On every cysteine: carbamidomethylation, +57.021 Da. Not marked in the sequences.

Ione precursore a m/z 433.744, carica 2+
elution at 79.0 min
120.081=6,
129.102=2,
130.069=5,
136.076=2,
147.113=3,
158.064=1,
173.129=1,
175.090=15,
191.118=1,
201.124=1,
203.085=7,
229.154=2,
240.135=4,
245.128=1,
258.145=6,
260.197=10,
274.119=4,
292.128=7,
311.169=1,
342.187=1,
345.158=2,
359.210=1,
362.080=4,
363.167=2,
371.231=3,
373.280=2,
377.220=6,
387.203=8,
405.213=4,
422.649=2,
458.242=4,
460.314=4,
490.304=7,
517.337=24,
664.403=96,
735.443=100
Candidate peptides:
- MAFGSLLK: high
Matched intensity: 86%
Bond coverage: 7 of 7
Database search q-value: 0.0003
Measured neutral mass: 865.473 Da
Peptide ends: one end was not made by the enzyme
Fragment assignments: 120.08 imm(F); 129.10 y1-H2O; 147.11 y1; 173.13 int. SL-CO; 175.09 a2; 201.12 int. SL; 203.09 b2; 240.14 int. GSL-H2O; 258.15 int. GSL; 260.20 y2; 274.12 int. FGS-H2O; 292.13 int. FGS; 363.17 int. AFGS; 371.23 int. GSLL; 373.28 y3; 405.21 int. FGSL; 460.31 y4; 517.34 y5; 664.40 y6; 735.44 y7

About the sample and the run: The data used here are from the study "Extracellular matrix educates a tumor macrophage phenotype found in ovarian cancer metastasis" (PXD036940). Organism of origin: Homo sapiens. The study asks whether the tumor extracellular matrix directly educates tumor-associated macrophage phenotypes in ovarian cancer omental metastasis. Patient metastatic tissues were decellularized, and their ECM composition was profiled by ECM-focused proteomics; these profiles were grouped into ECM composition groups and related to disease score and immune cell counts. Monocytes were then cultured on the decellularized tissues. Digestion protease: trypsin. Acquisition was done on Q Exactive.